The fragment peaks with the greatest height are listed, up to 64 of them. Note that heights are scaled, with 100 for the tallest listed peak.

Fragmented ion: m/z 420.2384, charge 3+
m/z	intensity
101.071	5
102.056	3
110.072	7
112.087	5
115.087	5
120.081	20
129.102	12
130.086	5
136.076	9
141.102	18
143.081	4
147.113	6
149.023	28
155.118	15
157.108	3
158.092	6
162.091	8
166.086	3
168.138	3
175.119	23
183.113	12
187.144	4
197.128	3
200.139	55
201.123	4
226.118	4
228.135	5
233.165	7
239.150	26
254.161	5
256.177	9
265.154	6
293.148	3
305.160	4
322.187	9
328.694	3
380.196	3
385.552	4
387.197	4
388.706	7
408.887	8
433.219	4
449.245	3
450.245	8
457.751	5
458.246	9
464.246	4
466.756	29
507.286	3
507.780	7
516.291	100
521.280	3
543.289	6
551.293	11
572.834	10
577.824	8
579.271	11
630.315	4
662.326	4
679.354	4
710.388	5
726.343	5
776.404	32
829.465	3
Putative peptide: NIVRPQTQFR
Match confidence: confident
Other candidates: n/a
Modified residues: none; Chemical formula: C55H91N19O15; Calculated monoisotopic mass: 1257.6942 Da; Precursor error: -0.7 ppm; From protein: Exosome complex component 10 homolog (Rrp6, Q9VFF3); Residues: 188-197; Protein's organism: Drosophila melanogaster; Observed mass: 1257.693 Da
Labelled peaks:
- y1 +R, 175.119
- y2 +F, 322.187
- y3 +Q, 450.245
- y4 +T, 551.293
- y5 +Q, 679.354
- y6 +P, 776.404
- y6++, 388.706
- y7++ +R, 466.756
- y8++ +V, 516.291
- y9++ +I, 572.834
- b2 +NI, 228.135
- y1-H2O, 157.108
- y1-NH3, 158.092
- y2-NH3, 305.160
- y3-NH3, 433.219
- y5-NH3, 662.326
- y6-NH3++, 380.196
- y7-H2O++, 457.751
- y7-NH3++, 458.246
- y8-H2O++, 507.286
- y8-NH3++, 507.780
- a2, 200.139
- int. PQ, 226.118
- int. RP, 254.161
- int. VR, 256.177
- imm(Q), 101.071
- imm(R-NH3), 112.087
- imm(F), 120.081

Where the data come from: The sample was taken from Drosophila melanogaster. Digested with trypsin. The spectra come from Q Exactive, and fragmentation was by HCD.